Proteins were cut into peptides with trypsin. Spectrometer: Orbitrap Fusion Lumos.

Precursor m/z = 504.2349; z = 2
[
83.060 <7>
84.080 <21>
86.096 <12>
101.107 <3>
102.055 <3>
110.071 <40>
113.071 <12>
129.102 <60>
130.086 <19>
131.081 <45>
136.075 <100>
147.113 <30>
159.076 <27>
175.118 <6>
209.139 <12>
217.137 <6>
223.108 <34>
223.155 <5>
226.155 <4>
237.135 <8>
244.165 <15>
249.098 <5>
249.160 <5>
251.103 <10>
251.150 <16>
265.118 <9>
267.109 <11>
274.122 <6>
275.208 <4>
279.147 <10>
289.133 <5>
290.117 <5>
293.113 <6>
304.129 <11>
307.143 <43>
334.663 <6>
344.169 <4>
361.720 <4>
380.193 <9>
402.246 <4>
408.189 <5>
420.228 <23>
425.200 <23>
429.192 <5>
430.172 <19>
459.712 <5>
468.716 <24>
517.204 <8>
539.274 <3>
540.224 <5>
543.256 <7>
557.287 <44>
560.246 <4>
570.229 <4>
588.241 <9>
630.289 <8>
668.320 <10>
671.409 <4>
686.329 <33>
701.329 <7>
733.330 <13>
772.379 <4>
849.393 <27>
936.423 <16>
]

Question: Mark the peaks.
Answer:
147.113 y1
307.143 y2
420.228 y3
557.287 y4
279.147 y4++
686.329 y5
849.393 y6
425.200 y6++
936.423 y7
468.716 y7++
159.076 b2
588.241 b5
701.329 b6
129.102 y1-H2O
130.086 y1-NH3
289.133 y2-H2O
290.117 y2-NH3
539.274 y4-H2O
668.320 y5-H2O
334.663 y5-H2O++
459.712 y7-H2O++
304.129 b3-H2O
570.229 b5-H2O
131.081 a2
560.246 a5
223.108 internal SY-CO
223.155 internal HL-CO
249.098 internal EH-H2O
251.103 internal SY
251.150 internal HL
265.118 internal YE-CO
267.109 internal EH
274.122 internal LC[+57.0215]
293.113 internal YE
380.193 internal EHL
430.172 internal YEH
517.204 internal SYEH
540.224 internal EHLC[+57.0215]
543.256 internal YEHL
84.080 K-NH3 immonium
86.096 L/I immonium
101.107 K immonium
102.055 E immonium
110.071 H immonium
136.075 Y immonium

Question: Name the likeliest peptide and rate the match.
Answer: ASYEHLC[+57.0215]K
Match confidence: 0.99
Alternative assignments: none in contention

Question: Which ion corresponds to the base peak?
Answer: Ion: Y immonium. m/z: 136.075. Corresponds to the immonium ion of tyrosine.

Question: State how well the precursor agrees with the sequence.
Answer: theoretical_mz=504.2344; error=+1.0 ppm.